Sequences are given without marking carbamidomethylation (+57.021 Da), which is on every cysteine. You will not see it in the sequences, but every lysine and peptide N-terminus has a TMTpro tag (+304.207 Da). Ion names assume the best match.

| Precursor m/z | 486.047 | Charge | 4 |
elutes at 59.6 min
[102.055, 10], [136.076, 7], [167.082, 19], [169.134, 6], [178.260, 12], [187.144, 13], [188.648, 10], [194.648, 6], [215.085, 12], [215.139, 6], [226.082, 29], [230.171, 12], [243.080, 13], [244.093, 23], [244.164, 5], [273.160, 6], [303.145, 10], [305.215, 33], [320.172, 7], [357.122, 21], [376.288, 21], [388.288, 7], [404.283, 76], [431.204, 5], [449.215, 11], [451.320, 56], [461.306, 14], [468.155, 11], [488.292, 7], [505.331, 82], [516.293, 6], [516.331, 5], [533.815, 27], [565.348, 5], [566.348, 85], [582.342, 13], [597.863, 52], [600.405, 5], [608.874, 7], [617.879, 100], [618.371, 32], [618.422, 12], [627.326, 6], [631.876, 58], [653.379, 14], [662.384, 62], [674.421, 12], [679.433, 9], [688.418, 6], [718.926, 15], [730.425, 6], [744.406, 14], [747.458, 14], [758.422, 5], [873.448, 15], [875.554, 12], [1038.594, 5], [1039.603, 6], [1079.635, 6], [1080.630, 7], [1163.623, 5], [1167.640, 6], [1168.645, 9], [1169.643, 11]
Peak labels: 451.32: y1; 566.35: y2; 679.43: y3; 875.55: y5; 516.33: y6++; 597.86: y7++; 662.38: y8++; 718.93: y9++; 404.28: b1; 505.33: b2; 747.46: b4; 533.82: b6++; 582.34: b7++; 631.88: b8++; 688.42: b9++; 653.38: y8-H2O++; 600.41: b3-H2O; 376.29: a1; 187.14: int TL-CO; 215.14: int TL; 320.17: int YR; 431.20: int EYR-H2O; 449.22: int EYR; 516.29: int YRPV; 102.06: imm(E); 136.08: imm(Y); 305.22: cleaved tag
Top candidate: VTLEYRPVIDK
Posterior probability: 99%
PTMs: only the fixed ones
Chemical formula: C77[13C]14H151N17[15N]4O24
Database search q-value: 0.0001
Protein match: Succinate dehydrogenase [ubiquinone] flavoprotein subunit, mitochondrial (Sdha, Q8K2B3)
Protein positions: 637-647
Organism: Mus musculus
Order taken from the database: none

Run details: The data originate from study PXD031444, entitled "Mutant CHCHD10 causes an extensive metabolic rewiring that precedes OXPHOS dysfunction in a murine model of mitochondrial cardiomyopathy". The sample comes from Mus musculus. Experimental condition: material: heart. Proteolytic enzyme: trypsin. Measured on Orbitrap Fusion Lumos (HCD).